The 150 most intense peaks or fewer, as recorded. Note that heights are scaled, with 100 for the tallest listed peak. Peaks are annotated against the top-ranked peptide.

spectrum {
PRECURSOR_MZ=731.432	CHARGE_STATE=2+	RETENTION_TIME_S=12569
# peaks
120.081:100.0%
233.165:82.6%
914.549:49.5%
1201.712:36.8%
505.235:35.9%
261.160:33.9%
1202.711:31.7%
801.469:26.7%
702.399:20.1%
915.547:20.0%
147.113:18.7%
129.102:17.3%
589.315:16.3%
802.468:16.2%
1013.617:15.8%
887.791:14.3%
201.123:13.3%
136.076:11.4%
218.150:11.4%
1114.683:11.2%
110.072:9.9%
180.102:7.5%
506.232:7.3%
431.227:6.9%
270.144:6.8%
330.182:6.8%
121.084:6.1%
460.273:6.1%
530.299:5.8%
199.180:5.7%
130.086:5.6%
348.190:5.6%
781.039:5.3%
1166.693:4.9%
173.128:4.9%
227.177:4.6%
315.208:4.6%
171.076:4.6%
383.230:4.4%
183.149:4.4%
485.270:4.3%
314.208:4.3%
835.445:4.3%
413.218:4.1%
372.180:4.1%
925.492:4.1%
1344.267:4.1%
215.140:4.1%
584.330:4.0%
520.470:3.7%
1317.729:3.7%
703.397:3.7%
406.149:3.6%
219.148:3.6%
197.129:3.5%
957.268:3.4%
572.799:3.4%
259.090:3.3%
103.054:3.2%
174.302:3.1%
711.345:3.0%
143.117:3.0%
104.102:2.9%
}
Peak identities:
immonium F	120.08
a2	233.17
y8	914.55
y11	1201.71
b2	261.16
y11 isotope	1202.71
y7	801.47
y6	702.40
y8 isotope	915.55
y1	147.11
y1-H2O	129.10
y5	589.32
y7 isotope	802.47
y9	1013.62
y2-NH3	201.12
y2	218.15
y10	1114.68
b4-H2O	431.23
b3-H2O	330.18
immonium F isotope	121.08
y4	460.27
b5-H2O	530.30
y1-NH3	130.09
b3	348.19
y3-NH3	314.21
y6 isotope	703.40
int EE	259.09
ID: FLSTVLVIEELAK (prob. 99%)
Chemical formula: C69H116N14O20
Calculated mass: 1460.8490 Da
Cleavages seen: 10 of 12
Protein match: Short/branched chain specific acyl-CoA dehydrogenase, mitochondrial (ACADSB, P45954)
Position in protein: 118-130
Order not fixed by the main ion series: F1-L2, E10-L11

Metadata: The sample was obtained from Homo sapiens. Experimental condition: method: Q Exactive, LC-MS/MS. Acquired with HCD fragmentation.